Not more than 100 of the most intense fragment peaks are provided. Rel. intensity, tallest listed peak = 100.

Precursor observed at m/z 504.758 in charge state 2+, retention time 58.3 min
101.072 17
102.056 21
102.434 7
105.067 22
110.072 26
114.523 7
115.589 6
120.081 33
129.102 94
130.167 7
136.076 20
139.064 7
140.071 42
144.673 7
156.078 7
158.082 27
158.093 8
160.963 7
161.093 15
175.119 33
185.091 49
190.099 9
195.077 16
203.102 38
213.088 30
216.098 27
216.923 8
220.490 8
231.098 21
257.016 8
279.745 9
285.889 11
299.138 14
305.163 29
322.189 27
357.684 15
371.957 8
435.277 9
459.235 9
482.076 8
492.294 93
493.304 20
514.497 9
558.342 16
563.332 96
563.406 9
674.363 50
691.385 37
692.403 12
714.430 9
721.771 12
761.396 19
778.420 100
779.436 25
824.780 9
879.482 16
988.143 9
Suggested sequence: ETSQAGLFR (99%)
Calculated monoisotopic mass: 1007.5036 Da | Matched intensity: 54% | From protein: DNA polymerase epsilon catalytic subunit A (POLE, Q07864)
Fragment annotation: 175.119 -> y1, 322.189 -> y2, 435.277 -> y3, 492.294 -> y4, 563.332 -> y5, 691.385 -> y6, 778.420 -> y7, 879.482 -> y8, 231.098 -> b2, 158.093 -> y1-NH3, 305.163 -> y2-NH3, 674.363 -> y6-NH3, 761.396 -> y7-NH3, 213.088 -> b2-H2O, 102.056 -> a1, 203.102 -> a2, 216.098 -> SQ internal, 101.072 -> Q immonium, 120.081 -> F immonium

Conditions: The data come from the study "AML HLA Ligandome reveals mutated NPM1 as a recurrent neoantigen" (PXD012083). Biological source: Homo sapiens. Recorded for this sample: material: peripheral blood mononuclear cells; clinical group: acute myeloid leukemia; extract: HLA-bound peptides (immunoprecipitation). Protease digestion: not performed. Dissociation method: HCD.